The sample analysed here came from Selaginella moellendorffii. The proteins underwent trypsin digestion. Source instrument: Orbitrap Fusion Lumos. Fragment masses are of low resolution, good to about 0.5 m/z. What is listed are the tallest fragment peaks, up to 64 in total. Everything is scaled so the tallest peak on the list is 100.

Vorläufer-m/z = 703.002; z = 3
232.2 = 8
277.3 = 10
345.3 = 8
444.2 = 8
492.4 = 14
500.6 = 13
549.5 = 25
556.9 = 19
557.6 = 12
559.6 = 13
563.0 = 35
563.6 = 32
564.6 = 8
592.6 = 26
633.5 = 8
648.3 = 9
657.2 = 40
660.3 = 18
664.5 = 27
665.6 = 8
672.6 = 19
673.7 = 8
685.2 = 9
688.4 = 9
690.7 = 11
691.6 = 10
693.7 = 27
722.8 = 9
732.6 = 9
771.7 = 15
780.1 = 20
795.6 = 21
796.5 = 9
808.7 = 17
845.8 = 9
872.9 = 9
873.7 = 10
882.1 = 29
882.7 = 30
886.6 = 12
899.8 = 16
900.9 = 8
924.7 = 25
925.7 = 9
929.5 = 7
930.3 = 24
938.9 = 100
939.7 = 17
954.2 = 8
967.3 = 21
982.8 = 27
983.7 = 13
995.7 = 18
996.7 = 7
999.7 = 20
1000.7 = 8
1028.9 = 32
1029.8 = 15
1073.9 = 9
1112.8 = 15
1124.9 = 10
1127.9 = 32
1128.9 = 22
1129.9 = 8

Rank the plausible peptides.
HLENGGDYLLAEMDGFLGR
P(correct): 99%

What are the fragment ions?
b17^2: 938.9
b12^2: 657.2
b16^2: 882.1
y6: 664.5
b11^2: 592.6
y5: 549.5
y8: 924.7
y7: 795.6
b18^2: 967.3
b14^2: 780.1
b9: 999.7
b10^2: 556.9
y9: 995.7
b15^2: 808.7
b10: 1112.8
y4: 492.4
b9^2: 500.6
b8: 886.6
y7 isotope: 796.5
y8 isotope: 925.7
y6 isotope: 665.6
b9 isotope: 1000.7
y2: 232.2
y3: 345.3
y9 isotope: 996.7

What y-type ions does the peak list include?
y2, y3, y4, y5, y6, y7, y8 and y9.

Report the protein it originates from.
Thylakoid lumenal 17.9 kDa protein, chloroplastic (SELMODRAFT_405808, D8QZS1), residues 102 to 120.

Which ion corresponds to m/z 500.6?
The peak at m/z 500.6 is the ion b9^2, which here means the first 9 residues (HLENGGDYL), charge 2+.